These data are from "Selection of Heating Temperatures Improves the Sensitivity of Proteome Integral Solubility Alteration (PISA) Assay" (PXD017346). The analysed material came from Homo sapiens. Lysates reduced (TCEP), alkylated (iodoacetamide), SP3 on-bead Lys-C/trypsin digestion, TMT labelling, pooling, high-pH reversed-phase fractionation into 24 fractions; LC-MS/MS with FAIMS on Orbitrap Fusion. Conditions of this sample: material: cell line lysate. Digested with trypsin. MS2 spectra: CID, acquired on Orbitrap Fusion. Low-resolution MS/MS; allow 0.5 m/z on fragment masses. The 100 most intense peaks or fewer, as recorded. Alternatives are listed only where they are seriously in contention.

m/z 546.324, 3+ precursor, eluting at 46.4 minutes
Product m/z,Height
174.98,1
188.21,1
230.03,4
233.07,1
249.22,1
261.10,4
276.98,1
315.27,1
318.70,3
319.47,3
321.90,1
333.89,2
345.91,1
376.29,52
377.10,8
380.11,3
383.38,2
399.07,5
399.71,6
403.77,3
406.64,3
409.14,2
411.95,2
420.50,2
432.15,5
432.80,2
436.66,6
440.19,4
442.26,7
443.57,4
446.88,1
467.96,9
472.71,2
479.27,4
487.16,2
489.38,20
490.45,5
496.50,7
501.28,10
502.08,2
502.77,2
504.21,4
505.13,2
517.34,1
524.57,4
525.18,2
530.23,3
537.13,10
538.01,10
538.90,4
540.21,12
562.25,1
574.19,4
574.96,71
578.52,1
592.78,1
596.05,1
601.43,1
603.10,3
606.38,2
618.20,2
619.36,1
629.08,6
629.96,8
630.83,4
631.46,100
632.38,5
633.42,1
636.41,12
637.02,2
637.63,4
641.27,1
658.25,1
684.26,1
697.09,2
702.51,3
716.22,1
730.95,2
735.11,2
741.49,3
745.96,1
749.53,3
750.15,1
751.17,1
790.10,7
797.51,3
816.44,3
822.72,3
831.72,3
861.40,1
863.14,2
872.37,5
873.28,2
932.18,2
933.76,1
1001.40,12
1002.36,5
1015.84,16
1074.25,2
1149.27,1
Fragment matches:
ion	m/z
y1 +K(tmt)	376.29
y2 +L	489.38
y3 +F	636.41
y3++	318.70
b4	702.51
b7 +LGE	1001.40
b7++	501.28
b8++ +F	574.96
b9++ +L	631.46
p-H2O+++	540.21
y1 isotope	377.10
y2 isotope	490.45
b7 isotope	1002.36
Rank 1: (tmt)-EELTLGEFLK(tmt)
Probability correct: 0.99
Chemical formula: C70[13C]8H127N13[15N]2O22 | Matched intensity: 54% | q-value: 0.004 | Protein's organism: Homo sapiens | Precursor neutral mass: 1635.950 Da | Termini: one end was not made by the enzyme | Order taken from the database: E1-T4, L5-E7